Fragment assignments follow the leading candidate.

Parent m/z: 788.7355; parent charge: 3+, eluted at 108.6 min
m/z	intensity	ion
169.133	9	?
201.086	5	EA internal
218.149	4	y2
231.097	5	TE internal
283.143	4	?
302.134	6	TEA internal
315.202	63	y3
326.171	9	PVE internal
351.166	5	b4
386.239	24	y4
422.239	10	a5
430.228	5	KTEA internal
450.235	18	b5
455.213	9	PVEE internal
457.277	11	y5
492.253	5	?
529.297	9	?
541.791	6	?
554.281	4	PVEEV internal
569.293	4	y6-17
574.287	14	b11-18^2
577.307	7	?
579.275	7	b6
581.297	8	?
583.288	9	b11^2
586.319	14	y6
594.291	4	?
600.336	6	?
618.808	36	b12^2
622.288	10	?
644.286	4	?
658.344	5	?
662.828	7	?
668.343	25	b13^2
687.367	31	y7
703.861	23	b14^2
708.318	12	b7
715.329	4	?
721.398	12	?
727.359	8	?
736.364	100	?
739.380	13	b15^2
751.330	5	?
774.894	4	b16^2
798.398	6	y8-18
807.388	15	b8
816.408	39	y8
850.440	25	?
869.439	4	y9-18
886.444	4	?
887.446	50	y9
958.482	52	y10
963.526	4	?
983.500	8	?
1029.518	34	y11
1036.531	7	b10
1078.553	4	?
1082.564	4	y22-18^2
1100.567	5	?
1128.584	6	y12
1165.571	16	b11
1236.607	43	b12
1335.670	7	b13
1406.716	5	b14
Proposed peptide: [-17.0265]-QAAPVEEVKTEAVAAAETEAAPAK (confidence 99%)
PTMs: cyclisation to pyroglutamate on the N-terminus | Molecular formula: C102H166N26O38 | Monoisotopic mass: 2363.1856 Da | Mass error: -0.4 ppm | Explained intensity: 72% | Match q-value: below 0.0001 | Observed mass: 2363.185 Da

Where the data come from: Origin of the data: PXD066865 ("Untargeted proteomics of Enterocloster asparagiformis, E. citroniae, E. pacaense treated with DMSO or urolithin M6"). Digestion of the proteins employed trypsin. The data come from Orbitrap Fusion.